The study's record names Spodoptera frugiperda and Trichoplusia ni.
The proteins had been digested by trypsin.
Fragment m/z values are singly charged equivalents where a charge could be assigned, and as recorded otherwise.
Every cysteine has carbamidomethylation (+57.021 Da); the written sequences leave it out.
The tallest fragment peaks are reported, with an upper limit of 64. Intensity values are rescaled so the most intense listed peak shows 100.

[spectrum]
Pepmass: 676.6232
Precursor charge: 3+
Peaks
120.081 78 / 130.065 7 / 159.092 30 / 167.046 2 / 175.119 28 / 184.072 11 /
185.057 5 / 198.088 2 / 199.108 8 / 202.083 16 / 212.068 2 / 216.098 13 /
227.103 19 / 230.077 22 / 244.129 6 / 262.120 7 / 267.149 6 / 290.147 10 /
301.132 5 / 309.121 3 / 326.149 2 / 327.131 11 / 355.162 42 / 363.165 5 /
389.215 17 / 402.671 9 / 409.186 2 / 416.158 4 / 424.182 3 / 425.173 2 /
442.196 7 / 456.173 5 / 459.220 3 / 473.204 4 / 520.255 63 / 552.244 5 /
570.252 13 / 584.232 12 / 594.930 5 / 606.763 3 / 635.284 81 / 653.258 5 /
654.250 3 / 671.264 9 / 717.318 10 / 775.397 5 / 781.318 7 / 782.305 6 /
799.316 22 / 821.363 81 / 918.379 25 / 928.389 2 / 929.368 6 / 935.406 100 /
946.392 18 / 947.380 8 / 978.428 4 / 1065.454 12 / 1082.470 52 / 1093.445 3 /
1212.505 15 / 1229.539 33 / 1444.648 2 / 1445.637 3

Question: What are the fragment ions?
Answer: 120.081 -> imm. F, 159.092 -> imm. W, 175.119 -> y1, 198.088 -> int. QS-H2O, 199.108 -> int. PE-CO, 202.083 -> a2, 212.068 -> b2-H2O, 216.098 -> int. QS, 227.103 -> int. PE, 230.077 -> b2, 262.120 -> int. FN, 290.147 -> y2, 301.132 -> int. NW, 309.121 -> b3-H2O, 327.131 -> b3, 355.162 -> int. PEQ, 363.165 -> int. SQF, 389.215 -> y3, 402.671 -> y6-NH3²⁺, 409.186 -> int. FFN, 416.158 -> int. NWD, 442.196 -> int. PEQS, 456.173 -> b4, 520.255 -> y4, 570.252 -> int. PEQSQ, 584.232 -> b5, 606.763 -> y9-NH3²⁺, 635.284 -> y5, 653.258 -> b6-H2O, 671.264 -> b6, 717.318 -> int. PEQSQF, 781.318 -> b7-H2O, 799.316 -> b7, 821.363 -> y6, 918.379 -> y7-NH3, 928.389 -> b8-H2O, 929.368 -> b8-NH3, 935.406 -> y7, 946.392 -> b8, 1065.454 -> y8-NH3, 1082.470 -> y8, 1212.505 -> y9-NH3, 1229.539 -> y9

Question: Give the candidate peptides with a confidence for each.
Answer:
* NDPEQSQFFNWDMVDR (confidence 99%)

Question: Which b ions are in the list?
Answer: b2, b3, b4, b5, b6, b7 and b8.

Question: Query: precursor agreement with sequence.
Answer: Since the calculated m/z is 676.6233, the error works out to -0.1 ppm.